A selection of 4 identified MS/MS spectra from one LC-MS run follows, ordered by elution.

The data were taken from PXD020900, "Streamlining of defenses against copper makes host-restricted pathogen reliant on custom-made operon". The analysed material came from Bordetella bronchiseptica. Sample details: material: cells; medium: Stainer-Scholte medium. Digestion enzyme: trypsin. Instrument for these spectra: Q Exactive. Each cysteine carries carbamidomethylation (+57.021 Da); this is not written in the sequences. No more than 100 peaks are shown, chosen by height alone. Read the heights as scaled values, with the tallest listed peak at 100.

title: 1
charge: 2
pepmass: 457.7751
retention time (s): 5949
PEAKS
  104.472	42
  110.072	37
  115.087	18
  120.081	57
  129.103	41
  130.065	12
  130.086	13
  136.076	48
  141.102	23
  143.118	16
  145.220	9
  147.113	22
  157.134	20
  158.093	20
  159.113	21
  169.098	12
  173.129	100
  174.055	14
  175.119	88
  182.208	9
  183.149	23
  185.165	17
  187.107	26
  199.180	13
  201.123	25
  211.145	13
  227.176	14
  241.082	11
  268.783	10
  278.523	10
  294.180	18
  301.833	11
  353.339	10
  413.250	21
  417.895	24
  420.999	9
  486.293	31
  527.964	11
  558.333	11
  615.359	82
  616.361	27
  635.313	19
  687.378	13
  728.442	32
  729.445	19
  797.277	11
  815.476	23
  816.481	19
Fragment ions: y1 = 175.12, y5 = 558.33, y6 = 615.36, y7 = 728.44, y8 = 815.48, b2 = 187.11, y1-NH3 = 158.09, b2-H2O = 169.10, a2 = 159.11, y6 isotope = 616.36, y7 isotope = 729.45, y8 isotope = 816.48
Best hit: VSLGAVNVR (99%)
Elemental formula: C39H71N13O12; Monoisotopic mass: 913.5345 Da; Mass error: +1.2 ppm; Cleavages seen: 5 of 8; From protein: Patatin phospholipase (L490_3198, A0ABR4R8T9); Measured neutral mass: 913.536 Da

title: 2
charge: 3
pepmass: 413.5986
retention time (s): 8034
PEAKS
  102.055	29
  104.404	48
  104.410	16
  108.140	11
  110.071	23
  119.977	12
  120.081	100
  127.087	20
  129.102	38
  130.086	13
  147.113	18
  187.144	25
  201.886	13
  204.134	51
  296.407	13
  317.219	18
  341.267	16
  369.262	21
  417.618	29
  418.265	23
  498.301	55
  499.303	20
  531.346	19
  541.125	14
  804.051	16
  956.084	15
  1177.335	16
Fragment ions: y1 = 147.11, y2 = 204.13, y3 = 317.22, y4 = 418.27, y5 = 531.35, b3 = 369.26, b4 = 498.30, y1-H2O = 129.10, y1-NH3 = 130.09, b2-NH3++ = 120.08, a3 = 341.27, imm. E = 102.06, b4 isotope = 499.30
Best hit: RVIEPLITLGK (99%)
Elemental formula: C57H103N15O15; Monoisotopic mass: 1237.7758 Da; Mass error: -1.5 ppm; Cleavages seen: 7 of 10; From protein: Large ribosomal subunit protein bL17 (rplQ, Q7WR98); Measured neutral mass: 1237.774 Da

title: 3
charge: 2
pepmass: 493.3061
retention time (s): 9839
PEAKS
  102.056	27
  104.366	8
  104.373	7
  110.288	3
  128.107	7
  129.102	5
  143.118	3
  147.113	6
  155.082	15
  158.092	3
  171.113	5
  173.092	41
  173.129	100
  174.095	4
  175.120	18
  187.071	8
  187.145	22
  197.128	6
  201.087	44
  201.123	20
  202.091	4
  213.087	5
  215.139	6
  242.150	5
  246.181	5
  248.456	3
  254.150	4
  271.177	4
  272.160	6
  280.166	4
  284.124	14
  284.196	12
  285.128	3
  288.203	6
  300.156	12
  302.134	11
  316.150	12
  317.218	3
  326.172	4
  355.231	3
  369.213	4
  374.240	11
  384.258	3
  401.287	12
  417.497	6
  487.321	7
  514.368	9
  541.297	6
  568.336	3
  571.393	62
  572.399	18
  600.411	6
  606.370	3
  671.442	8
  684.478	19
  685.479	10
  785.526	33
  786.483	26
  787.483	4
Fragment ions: y1 = 175.12, y2 = 288.20, y3 = 401.29, y4 = 514.37, y5 = 571.39, y6 = 684.48, y7 = 785.53, b2 = 201.09, b3 = 302.13, y1-NH3 = 158.09, y2-NH3 = 271.18, y3-NH3 = 384.26, b3-H2O = 284.12, a2 = 173.09, internal LG-CO = 143.12, internal LG = 171.11, internal TL-CO = 187.15, internal TL-H2O = 197.13, internal TL = 215.14, internal TLG-H2O = 254.15, internal TLG = 272.16, internal LGL = 284.20, imm. E = 102.06, a2 isotope = 174.10, b2 isotope = 202.09, b3-H2O isotope = 285.13, y5 isotope = 572.40, y6 isotope = 685.48
Best hit: AETLGLLLR (99%)
Elemental formula: C44H80N12O13; Monoisotopic mass: 984.5968 Da; Mass error: +0.9 ppm; Cleavages seen: 7 of 8; From protein: Leucine--tRNA ligase (leuS, Q7WH33); Measured neutral mass: 984.598 Da
Further peaks fit a co-eluting peptide: SLDALIGAVK/2 at m/z 493.80, with y1 = 147.11, b2 = 201.12, y2 = 246.18, b3 = 316.15, y3 = 317.22, y4 = 374.24, y5 = 487.32, y6 = 600.41, y7 = 671.44

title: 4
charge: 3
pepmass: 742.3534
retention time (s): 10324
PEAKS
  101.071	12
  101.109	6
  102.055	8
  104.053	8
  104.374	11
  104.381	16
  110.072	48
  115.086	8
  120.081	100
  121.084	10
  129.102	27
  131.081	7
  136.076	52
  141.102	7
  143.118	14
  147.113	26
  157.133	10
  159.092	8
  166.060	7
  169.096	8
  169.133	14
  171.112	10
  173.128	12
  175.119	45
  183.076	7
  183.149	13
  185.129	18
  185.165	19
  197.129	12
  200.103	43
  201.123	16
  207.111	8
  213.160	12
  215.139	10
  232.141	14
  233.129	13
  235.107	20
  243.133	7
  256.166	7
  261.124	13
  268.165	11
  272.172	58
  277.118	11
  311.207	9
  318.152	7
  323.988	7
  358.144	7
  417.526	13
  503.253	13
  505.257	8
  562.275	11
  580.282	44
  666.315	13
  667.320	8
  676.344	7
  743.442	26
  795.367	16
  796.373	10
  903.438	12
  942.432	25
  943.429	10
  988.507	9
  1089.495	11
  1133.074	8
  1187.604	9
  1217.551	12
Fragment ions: y1 = 175.12, y4 = 503.25, y5 = 666.32, y6 = 795.37, y7 = 942.43, y8 = 1089.50, y10 = 1217.55, b6 = 580.28, b5-H2O = 505.26, b6-H2O = 562.28, internal AGA = 200.10, imm. Q = 101.07, imm. E = 102.06, imm. H = 110.07, imm. F = 120.08, imm. Y = 136.08, imm. F isotope = 121.08, y5 isotope = 667.32, y6 isotope = 796.37, y7 isotope = 943.43
Best hit: HINASGPPYAGAFFEYEAQR (90%)
Elemental formula: C102H141N27O30; Monoisotopic mass: 2224.0338 Da; Mass error: +2.1 ppm; Cleavages seen: 8 of 19; From protein: Formyl transferase (wbmR, A0A0H3LGG1); Measured neutral mass: 2224.038 Da